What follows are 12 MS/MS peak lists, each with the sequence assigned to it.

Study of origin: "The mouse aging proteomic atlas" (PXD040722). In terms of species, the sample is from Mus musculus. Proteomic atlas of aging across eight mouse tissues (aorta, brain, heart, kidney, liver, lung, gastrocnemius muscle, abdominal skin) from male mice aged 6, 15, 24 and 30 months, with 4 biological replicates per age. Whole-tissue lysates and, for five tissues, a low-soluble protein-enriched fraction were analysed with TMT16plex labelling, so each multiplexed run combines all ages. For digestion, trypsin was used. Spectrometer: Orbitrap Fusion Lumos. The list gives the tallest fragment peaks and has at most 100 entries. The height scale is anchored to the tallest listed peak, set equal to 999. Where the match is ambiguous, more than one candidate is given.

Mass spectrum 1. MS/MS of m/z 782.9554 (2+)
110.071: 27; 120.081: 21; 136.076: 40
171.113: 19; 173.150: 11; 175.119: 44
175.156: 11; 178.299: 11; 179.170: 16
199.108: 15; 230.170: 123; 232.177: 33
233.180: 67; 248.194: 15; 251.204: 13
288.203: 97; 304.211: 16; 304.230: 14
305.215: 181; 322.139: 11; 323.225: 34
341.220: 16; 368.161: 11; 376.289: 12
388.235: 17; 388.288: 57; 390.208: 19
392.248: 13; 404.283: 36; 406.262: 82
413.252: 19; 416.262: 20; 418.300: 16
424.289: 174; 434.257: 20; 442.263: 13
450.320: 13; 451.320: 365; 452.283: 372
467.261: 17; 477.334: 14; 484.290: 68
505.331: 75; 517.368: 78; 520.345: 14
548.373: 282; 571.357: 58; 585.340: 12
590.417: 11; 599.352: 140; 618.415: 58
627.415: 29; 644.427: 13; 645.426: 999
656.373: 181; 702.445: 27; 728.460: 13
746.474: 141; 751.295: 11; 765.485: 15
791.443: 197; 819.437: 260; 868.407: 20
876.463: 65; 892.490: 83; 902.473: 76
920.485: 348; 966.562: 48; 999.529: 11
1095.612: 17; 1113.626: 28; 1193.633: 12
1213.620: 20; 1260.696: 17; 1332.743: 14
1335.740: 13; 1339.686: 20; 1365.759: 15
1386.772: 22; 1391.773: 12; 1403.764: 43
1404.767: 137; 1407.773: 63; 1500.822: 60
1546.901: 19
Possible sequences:
  [TMTpro]-FFGYTPPK[TMTpro] (confidence 99%)
Elemental formula: C65[13C]14H115N11[15N]4O17
Mass error: +1.0 ppm
Order not shown by the fragments: none
Interpreted peaks: 451.320 [y1+], 548.373 [y2+], 645.426 [y3+], 746.474 [y4+], 966.562 [y6+], 1113.626 [y7+], 452.283 [b1+], 599.352 [b2+], 656.373 [b3+], 819.437 [b4+], 920.485 [b5+], 627.415 [y3-H2O+], 728.460 [y4-H2O+], 1095.612 [y7-H2O+], 902.473 [b5-H2O+], 999.529 [b6-H2O+], 424.289 [a1+], 571.357 [a2+], 791.443 [a4+], 892.490 [a5+], 171.113 [int(TP-CO)], 199.108 [int(TP)], 322.139 [int(GYT)], 368.161 [int(FGY)], 120.081 [imm(F)], 136.076 [imm(Y)], 305.215 [tag ion]

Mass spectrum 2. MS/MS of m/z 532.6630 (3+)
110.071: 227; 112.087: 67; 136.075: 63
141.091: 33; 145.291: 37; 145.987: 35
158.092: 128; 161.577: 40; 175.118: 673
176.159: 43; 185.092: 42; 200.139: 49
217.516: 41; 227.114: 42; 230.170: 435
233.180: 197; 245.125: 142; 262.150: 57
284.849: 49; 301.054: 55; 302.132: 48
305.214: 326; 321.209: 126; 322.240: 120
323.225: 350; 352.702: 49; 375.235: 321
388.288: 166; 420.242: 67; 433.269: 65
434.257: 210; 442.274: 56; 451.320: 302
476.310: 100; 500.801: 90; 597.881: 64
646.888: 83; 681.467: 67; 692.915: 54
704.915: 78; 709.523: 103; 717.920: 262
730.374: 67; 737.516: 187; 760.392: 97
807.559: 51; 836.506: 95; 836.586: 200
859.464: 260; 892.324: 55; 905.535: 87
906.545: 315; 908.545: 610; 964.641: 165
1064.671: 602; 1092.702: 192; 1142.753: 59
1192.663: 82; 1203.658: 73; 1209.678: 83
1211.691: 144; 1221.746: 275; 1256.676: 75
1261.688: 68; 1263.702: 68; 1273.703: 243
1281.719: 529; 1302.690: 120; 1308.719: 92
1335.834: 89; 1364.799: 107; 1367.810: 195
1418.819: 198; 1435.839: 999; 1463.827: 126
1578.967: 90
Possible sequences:
  [TMTpro]-K[TMTpro]VQQELSR (confidence 99%)
Elemental formula: C57[13C]14H124N16[15N]4O20
Mass error: +1.2 ppm
Order not shown by the fragments: none
Interpreted peaks: 175.118 [y1+], 262.150 [y2+], 375.235 [y3+], 760.392 [y6+], 859.464 [y7+], 737.516 [b1+], 836.586 [b2+], 964.641 [b3+], 1092.702 [b4+], 1221.746 [b5+], 158.092 [y1-NH3+], 245.125 [y2-NH3+], 709.523 [a1+], 112.087 [imm(R-NH3)], 305.214 [tag ion]

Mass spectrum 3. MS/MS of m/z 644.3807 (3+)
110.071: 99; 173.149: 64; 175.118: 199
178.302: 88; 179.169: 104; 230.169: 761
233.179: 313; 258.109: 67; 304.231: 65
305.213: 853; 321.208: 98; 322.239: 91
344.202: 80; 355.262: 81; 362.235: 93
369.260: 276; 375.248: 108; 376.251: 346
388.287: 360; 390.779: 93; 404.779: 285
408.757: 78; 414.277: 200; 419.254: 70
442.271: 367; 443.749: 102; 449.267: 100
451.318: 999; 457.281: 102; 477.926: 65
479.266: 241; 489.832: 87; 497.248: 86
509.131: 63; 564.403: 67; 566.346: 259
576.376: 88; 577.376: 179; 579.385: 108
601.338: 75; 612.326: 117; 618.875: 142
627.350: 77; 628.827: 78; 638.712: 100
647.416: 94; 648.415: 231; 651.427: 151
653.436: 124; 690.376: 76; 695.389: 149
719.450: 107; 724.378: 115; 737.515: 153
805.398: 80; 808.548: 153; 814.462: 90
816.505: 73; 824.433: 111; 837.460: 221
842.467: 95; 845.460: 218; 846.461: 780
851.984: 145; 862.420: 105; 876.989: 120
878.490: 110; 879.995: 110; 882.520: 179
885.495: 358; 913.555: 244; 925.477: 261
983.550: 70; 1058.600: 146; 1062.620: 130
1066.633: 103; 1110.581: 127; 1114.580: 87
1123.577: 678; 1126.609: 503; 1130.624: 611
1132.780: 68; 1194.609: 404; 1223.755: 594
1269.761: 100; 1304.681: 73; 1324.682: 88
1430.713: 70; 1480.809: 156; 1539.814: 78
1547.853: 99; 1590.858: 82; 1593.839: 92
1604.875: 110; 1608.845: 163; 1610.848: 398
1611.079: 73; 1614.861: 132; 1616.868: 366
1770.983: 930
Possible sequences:
  [TMTpro]-K[TMTpro]APTTEEDK[TMTpro] (confidence 99%)
Elemental formula: C66[13C]21H146N14[15N]6O27
Mass error: +0.5 ppm
Order not shown by the fragments: P3-T4
Interpreted peaks: 451.318 [y1+], 566.346 [y2+], 695.389 [y3+], 824.433 [y4+], 925.477 [y5+], 1123.577 [y7+], 1194.609 [y8+], 737.515 [b1+], 369.260 [b1++], 808.548 [b2+], 404.779 [b2++], 618.875 [b6++], 1480.809 [b8+], 305.213 [tag ion]

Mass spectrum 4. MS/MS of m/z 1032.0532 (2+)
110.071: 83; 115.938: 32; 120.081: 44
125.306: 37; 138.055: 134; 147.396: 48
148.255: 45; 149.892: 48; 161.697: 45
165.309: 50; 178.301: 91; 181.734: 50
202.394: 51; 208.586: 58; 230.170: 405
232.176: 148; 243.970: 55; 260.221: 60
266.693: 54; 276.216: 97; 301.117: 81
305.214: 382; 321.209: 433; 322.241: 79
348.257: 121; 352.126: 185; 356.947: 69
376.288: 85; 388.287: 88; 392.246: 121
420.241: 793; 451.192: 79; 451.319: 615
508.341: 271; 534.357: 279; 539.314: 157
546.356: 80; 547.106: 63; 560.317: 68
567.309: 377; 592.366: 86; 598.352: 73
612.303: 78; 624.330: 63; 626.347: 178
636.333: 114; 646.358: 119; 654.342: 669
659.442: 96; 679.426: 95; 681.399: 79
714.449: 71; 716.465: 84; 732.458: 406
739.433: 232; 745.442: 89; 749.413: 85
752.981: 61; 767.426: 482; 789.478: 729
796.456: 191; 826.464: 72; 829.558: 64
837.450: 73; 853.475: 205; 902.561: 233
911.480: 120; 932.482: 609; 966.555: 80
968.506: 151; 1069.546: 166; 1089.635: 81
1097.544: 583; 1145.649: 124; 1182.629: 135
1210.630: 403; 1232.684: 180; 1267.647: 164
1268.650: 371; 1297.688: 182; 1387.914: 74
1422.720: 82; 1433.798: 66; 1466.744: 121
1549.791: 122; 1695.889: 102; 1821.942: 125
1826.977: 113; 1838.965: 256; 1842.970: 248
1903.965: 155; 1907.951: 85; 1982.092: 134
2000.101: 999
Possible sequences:
  [TMTpro]-DFSISGGELGPTM[Oxidation]K[TMTpro] (confidence 99%)
Elemental formula: C78[13C]14H149N17[15N]4O29S
Mass error: +0.8 ppm
Order not shown by the fragments: S5-G6, P11-T12
Interpreted peaks: 451.319 [y1+], 598.352 [y2+], 796.456 [y4+], 853.475 [y5+], 966.555 [y6+], 420.241 [b1+], 567.309 [b2+], 654.342 [b3+], 767.426 [b4+], 911.480 [b6+], 968.506 [b7+], 1097.544 [b8+], 1210.630 [b9+], 1267.647 [b10+], 534.357 [y2-CH4SO+], 681.399 [y3-H2O+], 732.458 [y4-CH4SO+], 789.478 [y5-CH4SO+], 902.561 [y6-CH4SO+], 1145.649 [y9-CH4SO+], 1232.684 [y10-CH4SO+], 636.333 [b3-H2O+], 749.413 [b4-H2O+], 392.246 [a1+], 539.314 [a2+], 626.347 [a3+], 739.433 [a4+], 1069.546 [a8+], 1182.629 [a9+], 120.081 [imm(F)], 305.214 [tag ion]

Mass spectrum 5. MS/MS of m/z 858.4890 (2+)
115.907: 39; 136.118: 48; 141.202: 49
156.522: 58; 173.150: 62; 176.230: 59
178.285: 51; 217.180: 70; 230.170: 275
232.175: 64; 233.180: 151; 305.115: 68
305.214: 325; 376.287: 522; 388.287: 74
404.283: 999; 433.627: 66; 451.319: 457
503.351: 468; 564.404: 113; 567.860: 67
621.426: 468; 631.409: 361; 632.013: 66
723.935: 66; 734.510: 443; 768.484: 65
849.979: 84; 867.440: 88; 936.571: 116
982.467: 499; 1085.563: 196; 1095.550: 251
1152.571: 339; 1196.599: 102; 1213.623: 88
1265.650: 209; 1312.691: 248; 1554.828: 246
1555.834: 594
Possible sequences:
  [+304.2071]-VVQC[+45.9877]SDLGLK[+304.2071] (confidence 90%)
Interpreted peaks: 451.319 [y1+], 564.404 [y2+], 621.426 [y3+], 734.510 [y4+], 936.571 [y6+], 1085.563 [y7+], 1213.623 [y8+], 1312.691 [y9+], 404.283 [b1+], 503.351 [b2+], 631.409 [b3+], 867.440 [b5+], 982.467 [b6+], 1095.550 [b7+], 1152.571 [b8+], 1265.650 [b9+], 1196.599 [y8-NH3+], 376.287 [a1+], 849.979 [precursor-NH3++], 305.214 [tag ion]

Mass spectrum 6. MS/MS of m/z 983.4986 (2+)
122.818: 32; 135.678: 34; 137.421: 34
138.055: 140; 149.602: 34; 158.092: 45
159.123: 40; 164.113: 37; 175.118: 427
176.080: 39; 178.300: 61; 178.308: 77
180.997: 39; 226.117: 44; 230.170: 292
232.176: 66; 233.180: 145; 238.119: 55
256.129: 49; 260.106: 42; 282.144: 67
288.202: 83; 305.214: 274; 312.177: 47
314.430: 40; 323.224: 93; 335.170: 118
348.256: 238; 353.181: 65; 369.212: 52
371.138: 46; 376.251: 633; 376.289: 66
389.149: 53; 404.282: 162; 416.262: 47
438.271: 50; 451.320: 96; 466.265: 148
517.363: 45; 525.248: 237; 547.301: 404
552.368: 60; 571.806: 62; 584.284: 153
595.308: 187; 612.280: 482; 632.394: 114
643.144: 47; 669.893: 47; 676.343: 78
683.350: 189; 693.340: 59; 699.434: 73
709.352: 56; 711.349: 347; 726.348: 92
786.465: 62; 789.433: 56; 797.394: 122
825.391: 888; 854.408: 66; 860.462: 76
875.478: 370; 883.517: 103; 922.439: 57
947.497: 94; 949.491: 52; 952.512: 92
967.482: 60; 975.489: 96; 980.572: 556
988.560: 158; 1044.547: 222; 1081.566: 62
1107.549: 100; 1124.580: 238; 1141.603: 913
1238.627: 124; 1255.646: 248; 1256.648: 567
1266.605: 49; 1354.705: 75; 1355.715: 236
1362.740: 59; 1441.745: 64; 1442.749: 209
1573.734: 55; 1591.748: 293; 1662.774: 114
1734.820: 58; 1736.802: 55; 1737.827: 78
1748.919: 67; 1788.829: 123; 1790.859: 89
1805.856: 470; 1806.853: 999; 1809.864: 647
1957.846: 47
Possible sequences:
  [+304.2071]-AC[+45.9877]SVNPPSAIEMQLR (confidence 90%)
Interpreted peaks: 175.118 [y1+], 288.202 [y2+], 416.262 [y3+], 547.301 [y4+], 676.343 [y5+], 789.433 [y6+], 860.462 [y7+], 947.497 [y8+], 1044.547 [y9+], 1141.603 [y10+], 1255.646 [y11+], 1354.705 [y12+], 1441.745 [y13+], 376.251 [b1+], 525.248 [b2+], 612.280 [b3+], 711.349 [b4+], 825.391 [b5+], 922.439 [b6+], 158.092 [y1-NH3+], 1124.580 [y10-NH3+], 1238.627 [y11-NH3+], 693.340 [b4-H2O+], 348.256 [a1+], 584.284 [a3+], 683.350 [a4+], 797.394 [a5+], 238.119 [int(PSA-H2O)], 256.129 [int(PSA)], 282.144 [int(PPS)], 353.181 [int(PPSA)], 369.212 [int(PSAI)], 371.138 [int(EMQ-H2O)], 389.149 [int(EMQ)], 466.265 [int(PPSAI)], 595.308 [int(PPSAIE)], 305.214 [tag ion]

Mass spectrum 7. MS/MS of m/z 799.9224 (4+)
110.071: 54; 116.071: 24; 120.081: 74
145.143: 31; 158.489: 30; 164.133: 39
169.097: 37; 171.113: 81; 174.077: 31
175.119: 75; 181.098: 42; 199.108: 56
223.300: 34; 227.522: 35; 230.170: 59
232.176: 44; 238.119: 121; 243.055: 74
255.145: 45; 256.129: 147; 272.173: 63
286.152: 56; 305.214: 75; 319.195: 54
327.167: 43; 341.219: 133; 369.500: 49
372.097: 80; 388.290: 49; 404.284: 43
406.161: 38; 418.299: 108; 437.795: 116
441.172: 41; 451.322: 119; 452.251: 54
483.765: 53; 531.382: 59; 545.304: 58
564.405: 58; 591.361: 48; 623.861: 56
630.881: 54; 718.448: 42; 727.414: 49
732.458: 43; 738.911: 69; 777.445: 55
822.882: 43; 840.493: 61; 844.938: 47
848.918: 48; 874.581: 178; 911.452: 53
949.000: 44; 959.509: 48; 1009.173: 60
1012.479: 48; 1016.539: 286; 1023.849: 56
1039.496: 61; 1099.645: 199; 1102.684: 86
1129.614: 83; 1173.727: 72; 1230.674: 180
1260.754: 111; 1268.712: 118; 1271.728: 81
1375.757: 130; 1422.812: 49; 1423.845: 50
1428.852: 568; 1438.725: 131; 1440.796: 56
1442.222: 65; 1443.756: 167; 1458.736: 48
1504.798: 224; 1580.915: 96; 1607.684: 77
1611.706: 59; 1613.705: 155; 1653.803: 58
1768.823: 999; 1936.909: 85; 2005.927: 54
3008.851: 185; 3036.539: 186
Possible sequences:
  [+304.2071]-ERPGLIEFEEC[+45.9877]DPASAVEGIK[+304.2071]PR (confidence 90%)
Interpreted peaks: 175.119 [y1+], 272.173 [y2+], 874.581 [y5+], 437.795 [y5++], 1102.684 [y7+], 1173.727 [y8+], 1260.754 [y9+], 630.881 [y9++], 1428.852 [y11+], 911.452 [y14++], 1099.645 [b7+], 623.861 [b8++], 1375.757 [b9+], 1504.798 [b10+], 1653.803 [b11+], 1768.823 [b12+], 1936.909 [b14+], 1012.479 [b15++], 255.145 [y2-NH3+], 727.414 [b4-NH3+], 840.493 [b5-NH3+], 2005.927 [b15-H2O+], 169.097 [int(PA)], 171.113 [int(GL)], 238.119 [int(PAS-H2O)], 256.129 [int(PAS)], 327.167 [int(PASA)], 406.161 [int(EFE)], 732.458 [int(EGIK[+304.2071])], 120.081 [imm(F)], 305.214 [tag ion]

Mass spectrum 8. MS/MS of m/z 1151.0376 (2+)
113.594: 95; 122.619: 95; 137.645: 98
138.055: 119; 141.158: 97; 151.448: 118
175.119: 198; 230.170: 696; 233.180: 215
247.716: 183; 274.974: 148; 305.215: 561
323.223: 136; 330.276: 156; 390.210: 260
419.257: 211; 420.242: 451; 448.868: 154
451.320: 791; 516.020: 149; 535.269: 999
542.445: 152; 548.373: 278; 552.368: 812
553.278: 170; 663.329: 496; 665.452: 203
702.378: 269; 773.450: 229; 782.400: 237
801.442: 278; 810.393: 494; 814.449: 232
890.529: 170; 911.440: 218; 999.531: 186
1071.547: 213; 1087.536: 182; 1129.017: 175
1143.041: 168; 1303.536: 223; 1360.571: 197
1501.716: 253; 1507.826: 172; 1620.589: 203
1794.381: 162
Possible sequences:
  [+304.2071]-DDQFTC[+45.9877]QNGQC[+45.9877]ITK[+304.2071] (confidence 90%)
Interpreted peaks: 451.320 [y1+], 552.368 [y2+], 665.452 [y3+], 814.449 [y4+], 999.531 [y6+], 420.242 [b1+], 535.269 [b2+], 663.329 [b3+], 810.393 [b4+], 911.440 [b5+], 782.400 [a4+], 305.215 [tag ion]

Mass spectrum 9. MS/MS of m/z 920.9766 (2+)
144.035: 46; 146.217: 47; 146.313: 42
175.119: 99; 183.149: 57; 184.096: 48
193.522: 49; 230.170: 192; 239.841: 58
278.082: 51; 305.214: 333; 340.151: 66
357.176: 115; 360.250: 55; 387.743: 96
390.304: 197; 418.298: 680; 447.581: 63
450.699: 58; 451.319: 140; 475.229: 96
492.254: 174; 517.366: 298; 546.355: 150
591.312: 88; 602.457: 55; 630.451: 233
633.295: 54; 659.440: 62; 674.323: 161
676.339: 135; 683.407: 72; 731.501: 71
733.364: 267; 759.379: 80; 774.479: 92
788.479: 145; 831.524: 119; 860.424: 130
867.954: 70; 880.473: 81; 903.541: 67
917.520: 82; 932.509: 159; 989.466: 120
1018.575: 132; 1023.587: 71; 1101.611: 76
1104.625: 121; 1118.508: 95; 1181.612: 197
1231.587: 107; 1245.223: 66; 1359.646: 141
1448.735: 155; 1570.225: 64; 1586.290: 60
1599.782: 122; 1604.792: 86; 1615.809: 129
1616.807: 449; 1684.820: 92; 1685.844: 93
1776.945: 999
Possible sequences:
  [TMTpro]-LQLEETM[Oxidation]PSPYGR (confidence 99%)
Elemental formula: C74[13C]7H130N18[15N]2O26S
Mass error: +1.4 ppm
Order not shown by the fragments: P8-S9, P10-G12
Interpreted peaks: 175.119 [y1+], 492.254 [y4+], 676.339 [y6+], 418.298 [b1+], 546.355 [b2+], 659.440 [b3+], 788.479 [b4+], 917.520 [b5+], 1018.575 [b6+], 475.229 [y4-NH3+], 759.379 [y7-CH4SO+], 860.424 [y8-CH4SO+], 989.466 [y9-CH4SO+], 1118.508 [y10-CH4SO+], 1231.587 [y11-CH4SO+], 1359.646 [y12-CH4SO+], 1101.611 [b7-CH4SO+], 390.304 [a1+], 305.214 [tag ion]

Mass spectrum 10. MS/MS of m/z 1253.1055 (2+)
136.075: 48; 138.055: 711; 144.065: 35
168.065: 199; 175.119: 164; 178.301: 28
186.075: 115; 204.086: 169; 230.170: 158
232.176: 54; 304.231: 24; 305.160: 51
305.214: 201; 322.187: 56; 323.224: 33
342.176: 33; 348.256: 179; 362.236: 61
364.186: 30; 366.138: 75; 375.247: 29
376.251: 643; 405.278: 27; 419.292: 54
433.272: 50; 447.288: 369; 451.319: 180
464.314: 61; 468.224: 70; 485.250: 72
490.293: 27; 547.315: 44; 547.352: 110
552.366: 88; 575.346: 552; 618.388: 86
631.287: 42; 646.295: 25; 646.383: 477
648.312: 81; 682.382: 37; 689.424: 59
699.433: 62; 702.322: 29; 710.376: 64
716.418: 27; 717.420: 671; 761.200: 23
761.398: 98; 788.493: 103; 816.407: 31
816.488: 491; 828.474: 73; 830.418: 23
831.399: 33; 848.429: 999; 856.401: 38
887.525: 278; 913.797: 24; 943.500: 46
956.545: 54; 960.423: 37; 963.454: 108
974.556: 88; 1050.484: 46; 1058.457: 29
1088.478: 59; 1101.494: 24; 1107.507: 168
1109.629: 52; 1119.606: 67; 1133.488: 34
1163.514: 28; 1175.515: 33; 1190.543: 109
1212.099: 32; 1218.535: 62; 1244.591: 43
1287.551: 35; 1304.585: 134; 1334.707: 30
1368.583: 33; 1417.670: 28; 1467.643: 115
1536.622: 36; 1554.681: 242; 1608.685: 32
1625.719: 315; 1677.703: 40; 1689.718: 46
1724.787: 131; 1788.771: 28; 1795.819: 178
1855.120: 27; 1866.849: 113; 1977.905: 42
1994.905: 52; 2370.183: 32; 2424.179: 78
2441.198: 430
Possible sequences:
  [TMTpro]-AAQAAVASYNM[Oxidation]GSDSLYYFR (confidence 99%)
Elemental formula: C105[13C]7H166N26[15N]2O35S
Mass error: -0.1 ppm
Order not shown by the fragments: N10-M11
Interpreted peaks: 175.119 [y1+], 322.187 [y2+], 485.250 [y3+], 648.312 [y4+], 761.398 [y5+], 848.429 [y6+], 963.454 [y7+], 1050.484 [y8+], 1107.507 [y9+], 1368.583 [y11+], 1689.718 [y14+], 1788.771 [y15+], 376.251 [b1+], 447.288 [b2+], 575.346 [b3+], 646.383 [b4+], 717.420 [b5+], 816.488 [b6+], 887.525 [b7+], 974.556 [b8+], 305.160 [y2-NH3+], 468.224 [y3-NH3+], 631.287 [y4-NH3+], 830.418 [y6-H2O+], 831.399 [y6-NH3+], 1190.543 [y10-CH4SO+], 1304.585 [y11-CH4SO+], 1467.643 [y12-CH4SO+], 1554.681 [y13-CH4SO+], 1625.719 [y14-CH4SO+], 1724.787 [y15-CH4SO+], 1795.819 [y16-CH4SO+], 956.545 [b8-H2O+], 1119.606 [b9-H2O+], 1334.707 [b11-CH4SO+], 348.256 [a1+], 419.292 [a2+], 547.352 [a3+], 618.388 [a4+], 689.424 [a5+], 788.493 [a6+], 1244.591 [precursor-NH3++], 342.176 [int(AQAA)], 364.186 [int(SLY)], 136.075 [imm(Y)], 305.214 [tag ion]

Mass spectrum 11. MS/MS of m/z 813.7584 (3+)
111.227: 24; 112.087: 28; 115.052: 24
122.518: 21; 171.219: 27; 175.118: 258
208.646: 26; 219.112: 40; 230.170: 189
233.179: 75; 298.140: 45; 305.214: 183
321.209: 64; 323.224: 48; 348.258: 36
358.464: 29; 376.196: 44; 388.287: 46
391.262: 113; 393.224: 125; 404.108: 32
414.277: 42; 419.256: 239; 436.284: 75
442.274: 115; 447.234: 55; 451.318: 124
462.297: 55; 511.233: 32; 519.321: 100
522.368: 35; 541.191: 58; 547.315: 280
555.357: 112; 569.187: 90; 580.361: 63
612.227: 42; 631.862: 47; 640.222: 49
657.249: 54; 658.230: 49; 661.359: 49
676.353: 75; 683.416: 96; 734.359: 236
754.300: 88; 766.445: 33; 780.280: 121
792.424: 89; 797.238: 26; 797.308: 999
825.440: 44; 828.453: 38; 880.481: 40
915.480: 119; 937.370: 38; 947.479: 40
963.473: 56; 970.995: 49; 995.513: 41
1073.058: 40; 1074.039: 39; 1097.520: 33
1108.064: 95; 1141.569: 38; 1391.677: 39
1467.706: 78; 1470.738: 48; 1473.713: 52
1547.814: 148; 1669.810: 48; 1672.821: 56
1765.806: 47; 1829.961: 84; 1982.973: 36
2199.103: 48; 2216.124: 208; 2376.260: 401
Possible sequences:
  [TMTpro]-NQPM[Oxidation]TPEAVRDNWEK[TMTpro] (confidence 99%)
Elemental formula: C93[13C]14H169N25[15N]4O33S
Mass error: +1.0 ppm
Order not shown by the fragments: P3-T5, P6-E7, A8-R10
Interpreted peaks: 451.318 [y1+], 580.361 [y2+], 766.445 [y3+], 880.481 [y4+], 995.513 [y5+], 661.359 [y8++], 1547.814 [y10+], 419.256 [b1+], 547.315 [b2+], 828.453 [b5-CH4SO+], 391.262 [a1+], 519.321 [a2+], 792.424 [precursor-CH4SO+++], 112.087 [imm(R-NH3)], 305.214 [tag ion]

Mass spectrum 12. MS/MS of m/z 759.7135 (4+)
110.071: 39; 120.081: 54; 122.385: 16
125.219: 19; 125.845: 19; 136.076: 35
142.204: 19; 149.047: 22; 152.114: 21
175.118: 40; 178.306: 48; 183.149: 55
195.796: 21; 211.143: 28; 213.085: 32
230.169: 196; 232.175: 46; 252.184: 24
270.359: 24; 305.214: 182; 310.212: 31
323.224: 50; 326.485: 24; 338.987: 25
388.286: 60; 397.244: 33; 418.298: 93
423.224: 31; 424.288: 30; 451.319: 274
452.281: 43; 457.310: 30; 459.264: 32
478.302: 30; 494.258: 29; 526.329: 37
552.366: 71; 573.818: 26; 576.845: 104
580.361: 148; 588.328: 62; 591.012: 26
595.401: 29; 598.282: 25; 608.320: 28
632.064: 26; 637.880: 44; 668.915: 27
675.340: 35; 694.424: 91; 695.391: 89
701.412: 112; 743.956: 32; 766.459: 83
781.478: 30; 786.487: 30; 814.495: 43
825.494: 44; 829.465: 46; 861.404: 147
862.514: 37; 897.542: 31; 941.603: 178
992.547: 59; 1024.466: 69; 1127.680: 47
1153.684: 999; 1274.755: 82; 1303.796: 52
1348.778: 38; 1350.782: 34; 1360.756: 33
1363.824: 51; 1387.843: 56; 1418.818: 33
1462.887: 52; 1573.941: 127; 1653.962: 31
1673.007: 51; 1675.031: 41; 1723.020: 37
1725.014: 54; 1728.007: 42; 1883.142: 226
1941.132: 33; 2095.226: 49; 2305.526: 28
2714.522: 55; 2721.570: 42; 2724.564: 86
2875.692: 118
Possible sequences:
  [TMTpro]-FGK[TMTpro]PDPIVSVIFK[TMTpro]DEK[TMTpro] (confidence 99%)
Elemental formula: C118[13C]28H235N23[15N]8O36
Mass error: +1.2 ppm
Order not shown by the fragments: G2-K3, P4-D5, P6-I7
Interpreted peaks: 451.319 [y1+], 580.361 [y2+], 695.391 [y3+], 1127.680 [y4+], 1274.755 [y5+], 637.880 [y5++], 1387.843 [y6+], 694.424 [y6++], 743.956 [y7++], 1573.941 [y8+], 1673.007 [y9+], 1883.142 [y11+], 2095.226 [y13+], 452.281 [b1+], 941.603 [b3+], 1153.684 [b5+], 1363.824 [b7+], 1462.887 [b8+], 862.514 [b15+++], 766.459 [b9-H2O++], 424.288 [a1+], 183.149 [int(PI-CO)], 211.143 [int(PI)], 213.085 [int(PD)], 310.212 [int(PIV)], 397.244 [int(PIVS)], 423.224 [int(PDPI)], 120.081 [imm(F)], 305.214 [tag ion]